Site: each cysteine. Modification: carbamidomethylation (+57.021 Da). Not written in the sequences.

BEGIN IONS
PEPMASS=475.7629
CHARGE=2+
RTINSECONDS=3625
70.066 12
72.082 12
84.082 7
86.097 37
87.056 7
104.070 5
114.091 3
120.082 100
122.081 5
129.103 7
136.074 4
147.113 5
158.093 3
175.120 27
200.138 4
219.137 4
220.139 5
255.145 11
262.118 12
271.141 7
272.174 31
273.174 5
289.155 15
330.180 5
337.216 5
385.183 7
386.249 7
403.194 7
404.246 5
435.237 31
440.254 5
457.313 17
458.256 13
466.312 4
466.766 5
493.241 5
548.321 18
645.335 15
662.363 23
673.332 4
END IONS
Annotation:
* 70.066 = imm(P)
* 86.097 = imm(L/I)
* 87.056 = imm(N)
* 114.091 = a_1
* 120.082 = imm(F)
* 136.074 = imm(Y)
* 158.093 = y_1-NH3
* 175.120 = y_1
* 255.145 = y_2-NH3
* 262.118 = int FN
* 271.141 = b_2-H2O
* 272.174 = y_2
* 289.155 = b_2
* 403.194 = b_3
* 435.237 = y_3
* 548.321 = y_4
* 645.335 = y_5-NH3
* 662.363 = y_5
Best match: (+27.99)-IFNLYPR
Est. probability: 85%
Mass error: +9.6 ppm
Explained intensity: 72%
Measured neutral mass: 949.511 Da
Stretches of unproven order: I1-F2

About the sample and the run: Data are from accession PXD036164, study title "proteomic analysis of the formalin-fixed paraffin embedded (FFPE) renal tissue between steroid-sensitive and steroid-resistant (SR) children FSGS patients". The sample was obtained from Homo sapiens. Conditions of this sample: material: kidney biopsy, formalin-fixed paraffin-embedded; clinical group: focal segmental glomerulosclerosis (children). The proteins had been digested by trypsin. The peptide ions were fragmented by HCD; the mass spectrometer was Q Exactive HF.